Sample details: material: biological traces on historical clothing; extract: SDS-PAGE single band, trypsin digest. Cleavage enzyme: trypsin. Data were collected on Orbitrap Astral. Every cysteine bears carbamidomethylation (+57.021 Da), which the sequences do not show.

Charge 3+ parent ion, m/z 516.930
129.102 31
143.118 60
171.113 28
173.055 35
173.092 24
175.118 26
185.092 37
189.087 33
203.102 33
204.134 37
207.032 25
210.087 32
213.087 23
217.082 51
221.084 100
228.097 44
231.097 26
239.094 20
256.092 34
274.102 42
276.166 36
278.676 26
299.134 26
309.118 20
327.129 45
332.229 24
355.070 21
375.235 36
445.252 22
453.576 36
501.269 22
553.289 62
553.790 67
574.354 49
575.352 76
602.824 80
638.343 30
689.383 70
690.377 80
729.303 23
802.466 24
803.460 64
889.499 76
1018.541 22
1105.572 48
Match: DGTAVSESLDELKGK - very strong
Formula: C64H109N17O27; Theoretical neutral mass: 1547.7679 Da; Matched intensity: 57%; Backbone bonds with an ion: 11 of 14
Annotated peaks: {"y1-H2O": 129.102, "AV-CO internal": 143.118, "AV internal": 171.113, "b2": 173.055, "TA internal": 173.092, "SE-CO internal": 189.087, "y2": 204.134, "SE internal": 217.082, "b3-H2O": 256.092, "b3": 274.102, "y5-H2O++": 278.676, "b4-H2O": 327.129, "y3": 332.229, "y8++": 445.252, "y10++": 553.289, "y10++ isotope": 553.790, "y5": 574.354, "y11++": 602.824, "y12++": 638.343, "y6": 689.383, "b8-H2O": 729.303, "y7": 802.466, "y8": 889.499, "y9": 1018.541, "y10": 1105.572}
Likely interfering peptide: ETLDSLVTR [z=2] - y1 175.118, b2 231.097, y2 276.166, y3 375.235, y5 575.352, y6 690.377, y7 803.460